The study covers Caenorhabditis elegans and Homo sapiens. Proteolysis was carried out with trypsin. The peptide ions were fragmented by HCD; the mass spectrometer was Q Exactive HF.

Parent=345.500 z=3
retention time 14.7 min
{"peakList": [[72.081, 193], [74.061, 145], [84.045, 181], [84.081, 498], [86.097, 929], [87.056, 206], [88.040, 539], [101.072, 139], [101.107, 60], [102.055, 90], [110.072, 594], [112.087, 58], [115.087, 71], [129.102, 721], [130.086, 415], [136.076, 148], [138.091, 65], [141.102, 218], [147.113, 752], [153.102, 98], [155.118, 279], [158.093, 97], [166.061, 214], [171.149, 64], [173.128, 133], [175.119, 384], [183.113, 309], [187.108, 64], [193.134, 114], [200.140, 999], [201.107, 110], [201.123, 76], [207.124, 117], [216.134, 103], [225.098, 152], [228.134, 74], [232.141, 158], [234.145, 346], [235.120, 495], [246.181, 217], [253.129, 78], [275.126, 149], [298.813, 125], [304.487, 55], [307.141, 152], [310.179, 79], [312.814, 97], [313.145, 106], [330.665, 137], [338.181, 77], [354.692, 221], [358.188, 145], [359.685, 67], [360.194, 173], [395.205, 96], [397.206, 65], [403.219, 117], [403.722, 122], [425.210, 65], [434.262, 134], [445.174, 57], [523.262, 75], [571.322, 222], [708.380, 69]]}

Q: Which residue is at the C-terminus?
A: Arginine (R)

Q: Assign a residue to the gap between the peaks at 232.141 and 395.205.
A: The peaks are 163.064 apart, matching tyrosine (Y) with residue mass 163.063.

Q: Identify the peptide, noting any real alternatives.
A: NM(+15.99)LHQYGR
Estimated probability: 0.95

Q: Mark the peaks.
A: 84.045 = imm(Q-NH3) | 86.097 = imm(L/I) | 87.056 = a1 | 101.072 = imm(Q) | 110.072 = imm(H) | 112.087 = imm(R-NH3) | 136.076 = imm(Y) | 158.093 = y1-NH3 | 175.119 = y1 | 232.141 = y2 | 330.665 = y5++ | 395.205 = y3 | 523.262 = y4

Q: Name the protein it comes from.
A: Mitochondrial cytochrome c oxidase subunit VIc/VIIs domain-containing protein (cox-6c, O76367, Caenorhabditis elegans), residues 9 to 16.

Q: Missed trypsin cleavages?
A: It has none.